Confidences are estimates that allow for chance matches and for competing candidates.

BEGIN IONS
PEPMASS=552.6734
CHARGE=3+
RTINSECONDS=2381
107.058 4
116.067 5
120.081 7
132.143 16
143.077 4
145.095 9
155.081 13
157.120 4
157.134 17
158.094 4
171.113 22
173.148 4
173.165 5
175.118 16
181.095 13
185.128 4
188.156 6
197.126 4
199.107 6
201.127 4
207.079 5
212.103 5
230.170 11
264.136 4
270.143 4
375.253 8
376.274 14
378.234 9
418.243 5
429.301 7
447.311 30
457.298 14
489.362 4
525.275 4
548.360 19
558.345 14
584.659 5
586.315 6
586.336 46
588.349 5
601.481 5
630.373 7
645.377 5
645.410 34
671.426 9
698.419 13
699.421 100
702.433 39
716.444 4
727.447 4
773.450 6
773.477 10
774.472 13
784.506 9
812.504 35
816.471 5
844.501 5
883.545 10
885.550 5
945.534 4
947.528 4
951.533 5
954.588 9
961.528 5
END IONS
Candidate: [TMT6plex]-AGVELLAAGPTAK[TMT6plex]
Match confidence: very high, 99%
Precursor error: -2.4 ppm
Intensity explained: 69%
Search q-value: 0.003
Precursor neutral mass: 1654.998 Da
Annotation:
ion	m/z
y1+ +K[TMT6plex]	376.274
y2+ +A	447.311
y3+ +T	548.360
y4+ +P	645.410
y5+ +G	702.433
y6+ +A	773.477
y7+ +A	844.501
b3+ +[TMT6plex]-AGV	457.298
b4+ +E	586.336
b5+ +L	699.421
b6+ +L	812.504
b7+ +A	883.545
b8+ +A	954.588
y6-H2O++	378.234
a3+	429.301
a4+	558.345
a5+	671.426
a6+	784.506
internal-GP	155.081
internal-LA-CO	157.134
internal-PT-CO	171.113
internal-PT-H2O	181.095
internal-LA	185.128
internal-PT	199.107
internal-PTA	270.143
whole tag	230.170

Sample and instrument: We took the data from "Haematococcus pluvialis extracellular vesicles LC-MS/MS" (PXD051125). The sample: organism: Haematococcus pluvialis; material: extracellular vesicles from culture medium; treatment: high light (350 µmol/m2/s) and sodium acetate (45 mM) stress; extract: exosome protein extraction kit, tryptic peptides; method: TMT labelling, HPLC fractionation, LC-MS/MS. The protease used was trypsin.